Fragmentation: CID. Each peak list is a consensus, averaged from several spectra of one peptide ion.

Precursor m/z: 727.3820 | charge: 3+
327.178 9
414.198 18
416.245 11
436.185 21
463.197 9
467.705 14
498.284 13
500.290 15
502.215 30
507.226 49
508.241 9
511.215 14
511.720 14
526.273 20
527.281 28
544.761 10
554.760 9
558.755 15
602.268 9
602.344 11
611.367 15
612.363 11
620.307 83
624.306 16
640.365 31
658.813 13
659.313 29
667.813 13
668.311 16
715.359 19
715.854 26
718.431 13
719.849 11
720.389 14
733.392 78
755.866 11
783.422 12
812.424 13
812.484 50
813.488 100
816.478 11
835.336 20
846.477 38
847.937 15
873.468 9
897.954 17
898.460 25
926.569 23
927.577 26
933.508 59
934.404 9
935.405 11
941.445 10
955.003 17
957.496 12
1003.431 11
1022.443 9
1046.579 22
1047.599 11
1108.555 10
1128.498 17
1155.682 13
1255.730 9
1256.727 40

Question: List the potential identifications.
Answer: MHHSLGDGVSLLSLLIAC(cam)TR
Confidence: confident

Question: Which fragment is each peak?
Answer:
ion	m/z
y5	620.307
y6	733.392
y8	933.508
y4	507.226
y7	846.477
b10-H2O 2+	502.215
b14-H2O 2+ iso1	715.854
y9	1046.579
y3	436.185
b8	835.336
b14-H2O 2+	715.359
b12 2+	624.306
b13 2+ iso1	668.311
b11-H2O 2+	558.755
b10 2+ iso1	511.720
b10 2+	511.215
b9 2+	467.705
b13-H2O 2+	658.813
b13 2+	667.813
b10-H2O	1003.431
y9 iso1	1047.599
b9 iso1	935.405
b9	934.404

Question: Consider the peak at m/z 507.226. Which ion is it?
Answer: For m/z 507.226, the assignment is y4: the last 4 residues (ACTR), charge 1+.